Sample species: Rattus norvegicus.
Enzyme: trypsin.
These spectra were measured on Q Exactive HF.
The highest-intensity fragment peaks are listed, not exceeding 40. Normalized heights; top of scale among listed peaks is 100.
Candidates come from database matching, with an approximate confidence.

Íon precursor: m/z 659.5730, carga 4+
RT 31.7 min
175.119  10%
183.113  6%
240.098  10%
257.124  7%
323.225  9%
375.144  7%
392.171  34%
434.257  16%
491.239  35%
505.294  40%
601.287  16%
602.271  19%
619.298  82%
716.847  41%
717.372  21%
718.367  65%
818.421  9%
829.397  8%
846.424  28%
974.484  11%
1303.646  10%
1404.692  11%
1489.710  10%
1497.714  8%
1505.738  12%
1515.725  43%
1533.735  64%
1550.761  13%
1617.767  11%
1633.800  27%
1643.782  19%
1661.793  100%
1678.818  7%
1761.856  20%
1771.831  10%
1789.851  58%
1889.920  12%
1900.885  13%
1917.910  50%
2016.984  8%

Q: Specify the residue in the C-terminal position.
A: Arginine (R)

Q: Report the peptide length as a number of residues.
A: 20 residues in total.

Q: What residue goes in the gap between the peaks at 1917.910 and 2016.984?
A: Gap: 99.074 | Match: valine (V) | Residue mass: 99.068

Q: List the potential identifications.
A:
1) [TMTpro]-EAPDTAEREETQQQVQVGC[Carbamidomethyl]R: 99%

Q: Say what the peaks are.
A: 1661.793 (b12); 619.298 (y5); 718.367 (y6); 1533.735 (b11); 1789.851 (b13); 1917.910 (b14); 1515.725 (b11-H2O); 716.847 (b10^2); 505.294 (b2); 491.239 (y4); 392.171 (y3); 846.424 (y7); 1633.800 (a12); 717.372 (b4); 1761.856 (a13); 1643.782 (b12-H2O); 602.271 (y5-NH3); 434.257 (b1); 1900.885 (b14-NH3); 1889.920 (a14); 1505.738 (a11); 1617.767 (y13); 974.484 (y8); 1303.646 (b9); 175.119 (y1); 1771.831 (b13-H2O); 818.421 (b5); 2016.984 (b15); 829.397 (y7-NH3); 375.144 (y3-NH3); 257.124 (internal QQ)